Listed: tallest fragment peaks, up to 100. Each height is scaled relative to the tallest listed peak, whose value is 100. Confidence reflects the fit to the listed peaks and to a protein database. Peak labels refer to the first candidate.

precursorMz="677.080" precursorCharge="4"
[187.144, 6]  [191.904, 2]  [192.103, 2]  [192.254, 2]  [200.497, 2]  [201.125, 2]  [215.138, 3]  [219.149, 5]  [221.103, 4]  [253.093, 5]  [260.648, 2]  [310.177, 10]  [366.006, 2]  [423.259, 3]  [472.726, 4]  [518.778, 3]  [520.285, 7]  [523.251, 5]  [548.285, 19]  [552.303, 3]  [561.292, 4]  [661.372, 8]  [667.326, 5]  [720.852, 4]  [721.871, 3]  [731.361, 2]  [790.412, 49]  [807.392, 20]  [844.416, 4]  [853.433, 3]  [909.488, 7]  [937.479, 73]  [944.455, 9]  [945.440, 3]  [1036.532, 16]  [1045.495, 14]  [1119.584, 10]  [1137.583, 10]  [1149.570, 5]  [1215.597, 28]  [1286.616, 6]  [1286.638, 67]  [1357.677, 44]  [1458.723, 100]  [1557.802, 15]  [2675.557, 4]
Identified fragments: none
Match: no confident match
Precursor neutral mass: 2704.291 Da

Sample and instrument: Sample organism: Flavobacterium johnsoniae. Sample details: strain: CJ1827 (streptomycin-resistant derivative of ATCC 17061); material: cell lysate; medium: Casitone Yeast Extract (CYE); extract: anti-GFP co-immunoprecipitation after DSSO cross-linking. The peptides come from proteins digested with trypsin. Mass spectrometer: Q Exactive Plus. Processing: isotope clusters collapsed and converted to charge 1; other peaks left as measured.